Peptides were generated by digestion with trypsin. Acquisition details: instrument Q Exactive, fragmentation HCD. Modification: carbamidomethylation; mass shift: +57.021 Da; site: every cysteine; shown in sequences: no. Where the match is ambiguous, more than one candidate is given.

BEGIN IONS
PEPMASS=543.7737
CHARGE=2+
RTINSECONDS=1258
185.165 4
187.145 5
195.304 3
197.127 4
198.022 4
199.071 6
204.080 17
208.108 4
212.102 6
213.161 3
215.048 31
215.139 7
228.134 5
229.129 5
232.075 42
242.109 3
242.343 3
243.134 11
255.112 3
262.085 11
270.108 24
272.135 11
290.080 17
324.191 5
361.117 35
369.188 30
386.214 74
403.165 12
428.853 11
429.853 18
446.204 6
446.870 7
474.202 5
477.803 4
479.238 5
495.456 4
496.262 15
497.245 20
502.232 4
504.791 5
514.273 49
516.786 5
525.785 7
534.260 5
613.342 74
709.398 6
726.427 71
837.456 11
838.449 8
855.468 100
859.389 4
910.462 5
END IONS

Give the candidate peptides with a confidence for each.
ACELVQPNR (99%)

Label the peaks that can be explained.
y3+ at 386.214, y4+ at 514.273, y5+ at 613.342, y6+ at 726.427, y7+ at 855.468, b2+ at 232.075, b3+ at 361.117, b4+ at 474.202, y2-NH3+ at 272.135, y3-NH3+ at 369.188, y4-H2O+ at 496.262, y4-NH3+ at 497.245, y6-NH3+ at 709.398, y7-H2O+ at 837.456, y7-NH3+ at 838.449, a2+ at 204.080, a4+ at 446.204, internal LV-CO at 185.165, internal PN at 212.102, internal LV at 213.161, internal EL-CO at 215.139, internal VQ at 228.134, internal EL at 243.134, internal CE-CO at 262.085, internal CE at 290.080, internal CEL at 403.165, internal CELV at 502.232

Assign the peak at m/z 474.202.
The ion observed at m/z 474.202 is b4+. It represents the first 4 residues (ACEL), charge 1+.